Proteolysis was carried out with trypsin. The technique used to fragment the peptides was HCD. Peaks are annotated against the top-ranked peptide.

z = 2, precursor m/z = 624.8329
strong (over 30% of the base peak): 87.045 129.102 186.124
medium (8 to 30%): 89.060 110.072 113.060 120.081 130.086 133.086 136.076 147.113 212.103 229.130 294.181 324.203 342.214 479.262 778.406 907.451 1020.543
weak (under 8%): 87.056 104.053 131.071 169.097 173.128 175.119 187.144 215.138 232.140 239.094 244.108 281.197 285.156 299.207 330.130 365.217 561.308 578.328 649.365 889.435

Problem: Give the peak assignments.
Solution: 87.056 -> imm. N; 120.081 -> imm. F; 129.102 -> y1-H2O; 130.086 -> y1-NH3; 147.113 -> y1; 212.103 -> b2-NH3; 229.130 -> b2; 285.156 -> AVN internal; 294.181 -> y2; 324.203 -> b3-H2O; 330.130 -> EEA internal; 342.214 -> b3; 365.217 -> y3; 479.262 -> y4; 561.308 -> y5-NH3; 578.328 -> y5; 649.365 -> y6; 778.406 -> y7; 889.435 -> y8-H2O; 907.451 -> y8; 1020.543 -> y9

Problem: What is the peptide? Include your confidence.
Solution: {"[+43.0058]-GKIEEAVNAFK": "secure"}

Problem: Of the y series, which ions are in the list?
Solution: y1, y2, y3, y4, y5, y6, y7, y8 and y9.